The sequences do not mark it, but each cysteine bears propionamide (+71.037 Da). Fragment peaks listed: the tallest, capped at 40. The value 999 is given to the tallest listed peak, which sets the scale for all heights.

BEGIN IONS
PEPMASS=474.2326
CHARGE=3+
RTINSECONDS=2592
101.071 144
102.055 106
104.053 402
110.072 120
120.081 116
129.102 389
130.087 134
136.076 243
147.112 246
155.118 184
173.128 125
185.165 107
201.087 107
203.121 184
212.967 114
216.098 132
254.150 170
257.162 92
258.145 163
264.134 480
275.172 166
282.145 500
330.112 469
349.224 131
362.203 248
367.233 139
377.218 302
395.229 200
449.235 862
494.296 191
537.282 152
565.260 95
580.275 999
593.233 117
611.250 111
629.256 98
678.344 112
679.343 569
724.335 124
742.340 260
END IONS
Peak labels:
ion	m/z
Q immonium	101.071
a1	102.055
M immonium	104.053
y1-H2O	129.102
y1-NH3	130.087
y1	147.112
b2	201.087
internal SQ	216.098
y2-H2O	257.162
y2-NH3	258.145
internal PPS-H2O	264.134
y2	275.172
internal PPS	282.145
b3-H2O	330.112
y3	362.203
internal PPSI	395.229
y4	449.235
internal PPSIV	494.296
y10^2+	537.282
b6-CH4SO	565.260
y5	580.275
b6-H2O	611.250
b6	629.256
b7-CH4SO	678.344
y6	679.343
b7-H2O	724.335
b7	742.340
Match: EAM(ox)PPSIVMSSQK
Confidence: 0.99
Modifications: oxidation on M3 | Elemental formula: C59H101N15O21S2 | Monoisotopic mass: 1419.6738 Da | Backbone bonds with an ion: 9 of 12 | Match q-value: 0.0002 | Measured neutral mass: 1419.676 Da

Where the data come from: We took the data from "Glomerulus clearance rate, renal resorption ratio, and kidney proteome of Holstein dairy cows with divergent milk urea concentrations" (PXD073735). The sample was taken from Bos taurus. Recorded for this sample: strain: German Holstein; material: kidney cortex and medulla; medium: total mixed ration, 15% crude protein. The protease used was trypsin. Instrument used: Q Exactive HF.